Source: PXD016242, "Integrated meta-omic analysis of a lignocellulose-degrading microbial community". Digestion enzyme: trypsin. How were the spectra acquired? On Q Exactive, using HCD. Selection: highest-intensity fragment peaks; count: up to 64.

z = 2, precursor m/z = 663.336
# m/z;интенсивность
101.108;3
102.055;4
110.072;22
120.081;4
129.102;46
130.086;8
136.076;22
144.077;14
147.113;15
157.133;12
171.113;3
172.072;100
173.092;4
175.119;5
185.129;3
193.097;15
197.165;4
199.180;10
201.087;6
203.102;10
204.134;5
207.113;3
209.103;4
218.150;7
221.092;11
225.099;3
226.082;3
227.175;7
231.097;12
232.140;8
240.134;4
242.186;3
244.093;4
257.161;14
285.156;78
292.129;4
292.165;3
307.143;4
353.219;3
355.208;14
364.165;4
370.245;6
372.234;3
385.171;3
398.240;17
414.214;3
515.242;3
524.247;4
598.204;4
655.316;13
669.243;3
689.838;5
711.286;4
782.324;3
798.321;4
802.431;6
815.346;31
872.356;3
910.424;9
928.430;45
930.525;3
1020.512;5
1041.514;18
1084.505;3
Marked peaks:
ion	m/z
imm(K)	101.108
imm(E)	102.055
imm(H)	110.072
y1-H2O	129.102
y1-NH3	130.086
a2	144.077
y1	147.113
internal-GL	171.113
b2	172.072
internal-LI-CO	199.180
internal-HA	209.103
y2	218.150
internal-NE-H2O	226.082
internal-LI	227.175
internal-NE	244.093
a3	257.161
b3	285.156
y3	355.208
a4	370.245
b4	398.240
y6	655.316
y7-NH3	798.321
y7	815.346
y8-H2O	910.424
y8	928.430
y9	1041.514
Rank 1: [+57.0215]-GGLILC[+57.0215]GNEHAK, 75%; something unlisted, 25%
Observed mass: 1324.657 Da